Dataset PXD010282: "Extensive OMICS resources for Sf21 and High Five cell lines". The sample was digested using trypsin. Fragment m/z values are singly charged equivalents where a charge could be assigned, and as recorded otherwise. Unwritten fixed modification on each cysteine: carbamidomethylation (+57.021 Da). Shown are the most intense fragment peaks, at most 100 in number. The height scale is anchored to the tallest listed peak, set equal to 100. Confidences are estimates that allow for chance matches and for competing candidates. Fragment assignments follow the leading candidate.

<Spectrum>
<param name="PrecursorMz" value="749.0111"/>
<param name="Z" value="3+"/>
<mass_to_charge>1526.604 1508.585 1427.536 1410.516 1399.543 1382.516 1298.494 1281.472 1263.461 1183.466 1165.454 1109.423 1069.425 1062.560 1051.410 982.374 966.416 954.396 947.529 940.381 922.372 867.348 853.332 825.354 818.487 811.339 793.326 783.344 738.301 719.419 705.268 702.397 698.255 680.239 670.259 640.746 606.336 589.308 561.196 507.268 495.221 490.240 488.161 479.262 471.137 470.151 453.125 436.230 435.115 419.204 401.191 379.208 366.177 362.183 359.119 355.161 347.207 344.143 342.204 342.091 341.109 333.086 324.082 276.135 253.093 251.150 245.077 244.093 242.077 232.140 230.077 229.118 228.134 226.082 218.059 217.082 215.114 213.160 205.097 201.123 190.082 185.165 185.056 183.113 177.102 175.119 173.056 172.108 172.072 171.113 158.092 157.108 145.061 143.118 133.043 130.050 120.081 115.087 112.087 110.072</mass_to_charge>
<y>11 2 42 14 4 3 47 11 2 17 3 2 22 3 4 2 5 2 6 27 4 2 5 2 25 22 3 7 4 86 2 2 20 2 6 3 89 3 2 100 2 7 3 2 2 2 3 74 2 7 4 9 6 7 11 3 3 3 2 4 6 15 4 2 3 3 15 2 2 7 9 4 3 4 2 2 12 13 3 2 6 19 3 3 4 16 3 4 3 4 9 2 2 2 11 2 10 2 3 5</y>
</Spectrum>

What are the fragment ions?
{"175.119": "y1 +R", "232.140": "y2 +G", "379.208": "y3 +F", "436.230": "y4 +G", "507.268": "y5 +A", "606.336": "y6 +V", "719.419": "y7 +L", "818.487": "y8 +V", "947.529": "y9 +E", "1062.560": "y10 +D", "173.056": "b2 +DG", "333.086": "b3 +C", "561.196": "b5 +LN[+0.9840]", "698.255": "b6 +H", "811.339": "b7 +I", "940.381": "b8 +E", "1069.425": "b9 +E", "1183.466": "b10 +N", "1298.494": "b11 +D", "1427.536": "b12 +E", "1526.604": "b13 +V", "157.108": "y1-18", "158.092": "y1-17", "215.114": "y2-17", "362.183": "y3-17", "419.204": "y4-17", "490.240": "y5-17", "589.308": "y6-17", "702.397": "y7-17", "680.239": "b6-18", "793.326": "b7-18", "922.372": "b8-18", "1051.410": "b9-18", "1165.454": "b10-18", "1281.472": "b11-17", "640.746": "b11-18(2+)", "1410.516": "b12-17", "705.268": "b12-18(2+)", "1508.585": "b13-18", "145.061": "a2", "670.259": "a6", "783.344": "a7", "1399.543": "a12", "143.118": "int. VA-28", "171.113": "int. VA", "177.102": "int. GF-28", "185.165": "int. VL-28", "201.123": "int. LN[+0.9840]-28", "205.097": "int. GF", "213.160": "int. VL", "217.082": "int. DE-28", "218.059": "int. GC", "226.082": "int. EN-18", "228.134": "int. VAG", "229.118": "int. LN[+0.9840]", "230.077": "int. ND", "244.093": "int. EN", "245.077": "int. DE", "251.150": "int. HI", "253.093": "int. N[+0.9840]H", "276.135": "int. AGF", "341.109": "int. END-18", "342.204": "int. EVL", "344.143": "int. DEV", "359.119": "int. END", "366.177": "int. LN[+0.9840]H", "479.262": "int. LN[+0.9840]HI", "488.161": "int. EEND", "495.221": "int. N[+0.9840]HIE", "110.072": "H immonium", "112.087": "R-17 immonium", "120.081": "F immonium", "133.043": "C(cam) immonium"}

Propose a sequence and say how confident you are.
DGCLN[+0.9840]HIEENDEVLVAGFGR (prob. 98%)

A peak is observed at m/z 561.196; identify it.
The m/z 561.196 peak is b5, meaning the first 5 residues (DGCLN), charge 1+.

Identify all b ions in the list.
b2, b3, b5, b6, b7, b8, b9, b10, b11, b12 and b13.

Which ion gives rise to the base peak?
Peak at m/z 507.268, assigned y5: the last 5 residues (AGFGR), charge 1+.